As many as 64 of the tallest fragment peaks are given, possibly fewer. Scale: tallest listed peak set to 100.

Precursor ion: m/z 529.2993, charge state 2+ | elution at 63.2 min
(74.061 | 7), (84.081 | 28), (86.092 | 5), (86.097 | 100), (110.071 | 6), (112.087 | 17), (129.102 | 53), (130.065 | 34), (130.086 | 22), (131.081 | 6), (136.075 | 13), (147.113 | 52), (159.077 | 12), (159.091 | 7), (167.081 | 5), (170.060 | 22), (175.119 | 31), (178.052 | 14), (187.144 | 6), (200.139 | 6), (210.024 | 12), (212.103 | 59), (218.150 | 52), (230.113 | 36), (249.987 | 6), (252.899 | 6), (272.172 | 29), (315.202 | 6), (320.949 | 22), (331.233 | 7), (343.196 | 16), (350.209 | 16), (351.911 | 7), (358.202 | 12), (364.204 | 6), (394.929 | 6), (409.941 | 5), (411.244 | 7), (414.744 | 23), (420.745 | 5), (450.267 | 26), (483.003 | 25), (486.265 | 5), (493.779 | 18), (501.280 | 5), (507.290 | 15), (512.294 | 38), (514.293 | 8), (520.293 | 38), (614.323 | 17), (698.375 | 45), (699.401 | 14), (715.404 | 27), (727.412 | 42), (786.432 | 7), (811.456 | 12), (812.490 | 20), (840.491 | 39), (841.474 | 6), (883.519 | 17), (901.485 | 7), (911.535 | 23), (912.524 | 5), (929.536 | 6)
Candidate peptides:
- ASALWTRPR [very strong]
Elemental formula: C47H76N16O12
Calculated monoisotopic mass: 1056.5829 Da
Taxon: Pseudomonas aeruginosa
Measured neutral mass: 1056.584 Da
Interpreted peaks:
y1+	175.119
y2+	272.172
y5+	715.404
y5++	358.202
y6++	414.744
y7++	450.267
y8++	493.779
b2+	159.077
b3+	230.113
b4+	343.196
b7+	786.432
y3-NH3+	411.244
y4-NH3+	512.294
y5-NH3+	698.375
y6-NH3+	811.456
b3-H2O+	212.103
a2+	131.081
a4+	315.202
precursor-H2O++	520.293
T immonium	74.061
L/I immonium	86.097
R-NH3 immonium	112.087
W immonium	159.091
Looks chimeric with: TIRDQLLAK/2 at m/z 529.32, with y1+ 147.113, y2+ 218.150, y3+ 331.233, b4+ 486.265, b5+ 614.323, b6+ 727.412, b7+ 840.491, b8+ 911.535

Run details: The sample derives from Pseudomonas aeruginosa PAO1. Proteins were digested with trypsin. Run on Q Exactive.